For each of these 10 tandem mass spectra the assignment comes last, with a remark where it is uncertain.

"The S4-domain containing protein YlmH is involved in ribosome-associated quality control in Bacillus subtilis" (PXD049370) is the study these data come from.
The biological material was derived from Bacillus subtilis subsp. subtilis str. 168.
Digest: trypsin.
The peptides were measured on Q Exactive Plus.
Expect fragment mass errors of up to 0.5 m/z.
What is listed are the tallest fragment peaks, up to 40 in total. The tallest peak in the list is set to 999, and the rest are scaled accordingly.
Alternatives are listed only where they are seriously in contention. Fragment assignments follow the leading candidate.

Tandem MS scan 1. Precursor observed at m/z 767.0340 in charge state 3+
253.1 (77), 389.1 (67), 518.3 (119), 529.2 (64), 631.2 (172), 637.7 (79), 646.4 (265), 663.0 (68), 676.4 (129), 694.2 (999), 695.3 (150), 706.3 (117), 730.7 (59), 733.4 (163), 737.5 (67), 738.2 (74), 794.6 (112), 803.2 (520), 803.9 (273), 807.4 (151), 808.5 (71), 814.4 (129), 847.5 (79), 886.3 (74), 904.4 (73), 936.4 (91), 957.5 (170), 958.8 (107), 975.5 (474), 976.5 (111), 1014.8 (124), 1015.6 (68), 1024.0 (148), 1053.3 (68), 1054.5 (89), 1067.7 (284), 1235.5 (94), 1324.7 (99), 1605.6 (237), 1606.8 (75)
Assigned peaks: y2 at 253.1; y6-18 at 676.4; y6 at 694.2; y6 13C at 695.3; b7 at 733.4; b15-18(2+) at 794.6; b15(2+) at 803.2; y7 at 807.4; y7 13C at 808.5; b8 at 847.5; b9-18 at 886.3; b9 at 904.4; y8 at 936.4; b10-18 at 957.5; b10 at 975.5; b10 13C at 976.5; b19-18(2+) at 1014.8; b19(2+) at 1024.0; b11-18 at 1054.5; b20(2+) at 1067.7; b12 at 1235.5; y11 at 1324.7; b15 at 1605.6
Leading candidate: VYGTALQNGAPYQEIPQSESF
Estimated confidence: strong
Alternatives: none
Modified residues: none
Neutral mass: 2298.080 Da

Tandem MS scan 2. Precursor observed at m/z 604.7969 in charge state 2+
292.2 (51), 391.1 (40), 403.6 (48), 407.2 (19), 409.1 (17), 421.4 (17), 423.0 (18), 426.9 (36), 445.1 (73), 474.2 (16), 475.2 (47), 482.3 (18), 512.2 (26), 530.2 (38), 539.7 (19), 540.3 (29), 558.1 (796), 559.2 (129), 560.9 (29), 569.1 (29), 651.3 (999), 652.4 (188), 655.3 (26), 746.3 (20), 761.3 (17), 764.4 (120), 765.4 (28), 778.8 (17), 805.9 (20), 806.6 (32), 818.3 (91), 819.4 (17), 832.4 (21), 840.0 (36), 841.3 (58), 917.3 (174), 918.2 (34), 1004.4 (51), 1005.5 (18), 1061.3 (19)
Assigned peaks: y3 at 292.2; y4 at 391.1; b4 at 445.1; a5 at 530.2; b5-18 at 540.3; b5 at 558.1; b5 13C at 559.2; y6 at 651.3; y6 13C at 652.4; b6 at 655.3; y7-18 at 746.3; y7 at 764.4; y7 13C at 765.4; b7 at 818.3; b7 13C at 819.4; b8 at 917.3; b8 13C at 918.2; b9 at 1004.4; b9 13C at 1005.5
Leading candidate: Q[+0.9840]MALLPYVSGE
Estimated confidence: very strong
Alternatives: none
Modified residues: deamidation on Q1
Neutral mass: 1207.579 Da

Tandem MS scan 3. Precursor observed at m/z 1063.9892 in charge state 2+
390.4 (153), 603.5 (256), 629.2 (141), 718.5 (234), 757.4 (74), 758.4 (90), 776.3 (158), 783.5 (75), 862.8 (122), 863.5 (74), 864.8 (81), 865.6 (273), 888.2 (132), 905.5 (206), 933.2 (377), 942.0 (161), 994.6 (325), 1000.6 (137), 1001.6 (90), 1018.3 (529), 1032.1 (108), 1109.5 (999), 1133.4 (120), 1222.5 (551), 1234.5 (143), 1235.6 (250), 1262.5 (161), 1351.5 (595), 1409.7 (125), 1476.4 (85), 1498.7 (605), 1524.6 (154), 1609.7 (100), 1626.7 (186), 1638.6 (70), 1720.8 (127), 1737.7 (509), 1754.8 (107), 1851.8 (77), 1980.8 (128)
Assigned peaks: y3 at 390.4; y5 at 603.5; b5 at 629.2; y6 at 718.5; b6-18 at 758.4; b6 at 776.3; y7 at 865.6; b7-17 at 888.2; b7 at 905.5; y15-18(2+) at 933.2; y15(2+) at 942.0; y8 at 994.6; b8-18 at 1000.6; b8-18 13C at 1001.6; b8 at 1018.3; y9 at 1109.5; b9 at 1133.4; y10 at 1222.5; a10 at 1234.5; b10 at 1262.5; y11 at 1351.5; b11 at 1409.7; y12 at 1498.7; b12 at 1524.6; y13-17 at 1609.7; y13 at 1626.7; b13 at 1638.6; b14-17 at 1720.8; b14 at 1737.7; y14 at 1754.8; b15 at 1851.8; b16 at 1980.8
Leading candidate: MIQQQFEIDEFDNVNEK
Estimated confidence: very strong
Alternatives: none
Modified residues: none
Neutral mass: 2125.964 Da

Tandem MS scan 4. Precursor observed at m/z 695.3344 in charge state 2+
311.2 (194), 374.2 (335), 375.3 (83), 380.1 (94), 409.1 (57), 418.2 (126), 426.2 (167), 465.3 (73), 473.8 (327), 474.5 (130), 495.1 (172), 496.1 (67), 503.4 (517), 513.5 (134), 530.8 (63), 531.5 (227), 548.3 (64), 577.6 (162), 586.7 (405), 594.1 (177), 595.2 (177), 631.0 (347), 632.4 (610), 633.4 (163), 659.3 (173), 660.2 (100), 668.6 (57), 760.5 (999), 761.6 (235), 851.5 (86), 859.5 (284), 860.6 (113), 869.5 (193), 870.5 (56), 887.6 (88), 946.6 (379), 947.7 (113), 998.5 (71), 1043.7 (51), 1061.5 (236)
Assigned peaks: b3-18 at 311.2; y3 at 374.2; y3 13C at 375.3; b4-18 at 426.2; y8(2+) at 473.8; y4 at 503.4; y9(2+) at 531.5; y11(2+) at 631.0; y5 at 632.4; y5 13C at 633.4; y6 at 760.5; y6 13C at 761.6; y7 at 859.5; y7 13C at 860.6; b8-18 at 869.5; b8 at 887.6; y8 at 946.6; y8 13C at 947.7; b9-18 at 998.5; y9-18 at 1043.7; y9 at 1061.5
Leading candidate: Q[+0.9840]AQDSVKEEAQR
Estimated confidence: very strong
Alternatives: none
Modified residues: deamidation on Q1
Neutral mass: 1388.654 Da

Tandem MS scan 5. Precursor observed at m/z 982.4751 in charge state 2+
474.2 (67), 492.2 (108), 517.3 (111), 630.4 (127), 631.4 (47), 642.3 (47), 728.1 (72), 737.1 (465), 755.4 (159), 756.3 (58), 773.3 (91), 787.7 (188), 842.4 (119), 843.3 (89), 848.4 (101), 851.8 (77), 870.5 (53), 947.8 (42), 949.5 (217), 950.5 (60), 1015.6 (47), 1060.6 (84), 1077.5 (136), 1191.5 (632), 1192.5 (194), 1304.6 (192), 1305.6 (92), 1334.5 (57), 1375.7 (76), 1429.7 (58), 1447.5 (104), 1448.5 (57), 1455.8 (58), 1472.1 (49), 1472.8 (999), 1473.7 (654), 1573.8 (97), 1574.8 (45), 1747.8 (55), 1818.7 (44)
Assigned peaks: b4-18 at 474.2; b4 at 492.2; y5 at 517.3; y6 at 630.4; y6 13C at 631.4; b6-18 at 642.3; y14-18(2+) at 728.1; y14(2+) at 737.1; b7-18 at 755.4; b7 at 773.3; y15(2+) at 787.7; y16-18(2+) at 842.4; y8 at 848.4; b8-17 at 870.5; y9 at 949.5; y9 13C at 950.5; b9 at 1015.6; y10 at 1077.5; y11 at 1191.5; y11 13C at 1192.5; y12 at 1304.6; y12 13C at 1305.6; b12 at 1334.5; y13 at 1375.7; b13-18 at 1429.7; b13 at 1447.5; b13 13C at 1448.5; y14-17 at 1455.8; y14 at 1472.8; y14 13C at 1473.7; y15 at 1573.8; y15 13C at 1574.8
Leading candidate: FDQTPALNQTCDIGEIAK
Estimated confidence: very strong
Alternatives: none
Modified residues: none
Neutral mass: 1962.936 Da

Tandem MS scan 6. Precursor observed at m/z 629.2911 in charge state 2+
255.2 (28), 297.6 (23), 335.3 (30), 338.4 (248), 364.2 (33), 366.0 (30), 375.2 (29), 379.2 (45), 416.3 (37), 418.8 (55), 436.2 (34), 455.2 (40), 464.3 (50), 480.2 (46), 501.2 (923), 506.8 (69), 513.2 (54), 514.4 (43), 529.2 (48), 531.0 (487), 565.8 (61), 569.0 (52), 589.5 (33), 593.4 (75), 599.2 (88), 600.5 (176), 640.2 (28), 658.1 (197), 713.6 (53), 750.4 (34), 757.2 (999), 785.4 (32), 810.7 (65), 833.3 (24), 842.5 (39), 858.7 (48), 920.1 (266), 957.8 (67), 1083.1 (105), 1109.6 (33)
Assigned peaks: y2 at 338.4; b4 at 416.3; y3 at 501.2; y4 at 600.5; b6-18 at 640.2; b6 at 658.1; b7 at 757.2; y6 at 842.5; b8 at 920.1; b9 at 1083.1
Leading candidate: [+27.9949]-GNTDELVYYR
Estimated confidence: strong
Alternatives: none
Modified residues: formylation on the N-terminus
Neutral mass: 1256.568 Da

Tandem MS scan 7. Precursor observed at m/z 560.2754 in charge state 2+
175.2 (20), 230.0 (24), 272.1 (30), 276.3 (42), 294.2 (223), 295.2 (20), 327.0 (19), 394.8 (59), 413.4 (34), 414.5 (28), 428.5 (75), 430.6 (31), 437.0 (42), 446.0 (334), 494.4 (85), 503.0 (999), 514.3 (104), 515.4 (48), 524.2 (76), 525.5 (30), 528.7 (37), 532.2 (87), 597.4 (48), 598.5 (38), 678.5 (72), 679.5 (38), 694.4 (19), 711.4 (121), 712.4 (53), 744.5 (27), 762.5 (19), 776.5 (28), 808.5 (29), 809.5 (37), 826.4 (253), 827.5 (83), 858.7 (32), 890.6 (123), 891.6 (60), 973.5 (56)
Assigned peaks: b2 at 230.0; y2-18 at 276.3; y2 at 294.2; y7(2+) at 446.0; y8(2+) at 503.0; y5 at 678.5; y6-17 at 776.5; b7-18 at 808.5; b7-17 at 809.5; b7 at 826.4; b7 13C at 827.5; y7 at 890.6; y7 13C at 891.6; b8 at 973.5
Leading candidate: N[+0.9840]NPDRVEFK
Estimated confidence: strong
Alternatives: NN[+0.9840]PDRVEFK, very weak
Modified residues: deamidation on N1
Neutral mass: 1118.536 Da

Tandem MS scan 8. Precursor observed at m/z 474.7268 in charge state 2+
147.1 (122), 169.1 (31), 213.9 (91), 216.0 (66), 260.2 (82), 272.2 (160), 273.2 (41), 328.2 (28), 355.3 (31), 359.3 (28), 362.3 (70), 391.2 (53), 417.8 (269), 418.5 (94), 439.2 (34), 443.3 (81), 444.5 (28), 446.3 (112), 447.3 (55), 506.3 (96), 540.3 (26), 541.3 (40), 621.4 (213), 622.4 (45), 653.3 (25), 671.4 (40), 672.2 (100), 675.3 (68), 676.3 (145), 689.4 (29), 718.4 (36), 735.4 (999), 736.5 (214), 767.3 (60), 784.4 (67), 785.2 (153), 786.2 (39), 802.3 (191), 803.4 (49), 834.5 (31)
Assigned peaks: y1 at 147.1; b3 at 213.9; y2 at 260.2; b4 at 328.2; y3 at 391.2; y7(2+) at 417.8; b5 at 443.3; y8(2+) at 446.3; y4 at 506.3; b6-18 at 540.3; b6-17 at 541.3; y5 at 621.4; y5 13C at 622.4; b7-18 at 671.4; b7-17 at 672.2; b7 at 689.4; y6-17 at 718.4; y6 at 735.4; y6 13C at 736.5; b8-18 at 784.4; b8-17 at 785.2; b8-17 13C at 786.2; b8 at 802.3; b8 13C at 803.4; y7 at 834.5
Leading candidate: GGVNDN[+0.9840]MIK
Estimated confidence: very strong
Alternatives: none
Modified residues: deamidation on N6
Neutral mass: 947.439 Da

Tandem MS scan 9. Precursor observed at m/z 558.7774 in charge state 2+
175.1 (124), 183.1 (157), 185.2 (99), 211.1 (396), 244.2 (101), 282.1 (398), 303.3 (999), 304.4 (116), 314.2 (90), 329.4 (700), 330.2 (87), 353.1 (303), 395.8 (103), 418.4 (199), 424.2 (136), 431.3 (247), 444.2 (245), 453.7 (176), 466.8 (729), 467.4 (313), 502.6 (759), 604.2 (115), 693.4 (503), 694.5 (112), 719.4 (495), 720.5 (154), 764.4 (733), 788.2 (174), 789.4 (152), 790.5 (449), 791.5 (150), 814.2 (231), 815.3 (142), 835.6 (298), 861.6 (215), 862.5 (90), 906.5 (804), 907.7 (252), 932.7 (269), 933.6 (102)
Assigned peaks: y1 at 175.1; a2 at 183.1; b2 at 211.1; b3 at 282.1; y2 at 303.3; b4 at 353.1; y3 or y7(2+) at 418.4; b5 at 424.2; y5 at 693.4; y5 13C at 694.5; y6 at 764.4; b8 at 814.2; b8 13C at 815.3; y7 at 835.6; y8 at 906.5; y8 13C at 907.7
Leading candidate: [+26.0157]-IAAAAC[+57.0215]DDKR
Estimated confidence: weak
Alternatives: none
Neutral mass: 1115.540 Da

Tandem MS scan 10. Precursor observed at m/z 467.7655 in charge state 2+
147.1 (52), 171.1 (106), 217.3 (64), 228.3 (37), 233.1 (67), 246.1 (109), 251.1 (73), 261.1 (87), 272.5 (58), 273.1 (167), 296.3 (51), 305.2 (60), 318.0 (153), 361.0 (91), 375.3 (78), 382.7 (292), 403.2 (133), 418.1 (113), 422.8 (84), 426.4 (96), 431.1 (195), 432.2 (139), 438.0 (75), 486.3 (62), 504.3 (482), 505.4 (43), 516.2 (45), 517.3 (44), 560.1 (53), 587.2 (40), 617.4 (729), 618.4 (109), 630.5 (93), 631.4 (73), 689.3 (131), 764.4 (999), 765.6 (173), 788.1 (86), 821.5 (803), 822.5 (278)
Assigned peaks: y1 at 147.1; b2 at 171.1; y2-18 at 228.3; y2 at 246.1; b3 at 318.0; y3 at 375.3; y6(2+) at 382.7; b4 at 431.1; y4-18 at 486.3; y4 at 504.3; y4 13C at 505.4; b5 at 560.1; y5 at 617.4; y5 13C at 618.4; b6 at 689.3; y6 at 764.4; y6 13C at 765.6
Leading candidate: GLFLEEVK
Estimated confidence: very strong
Alternatives: none
Modified residues: none
Neutral mass: 933.516 Da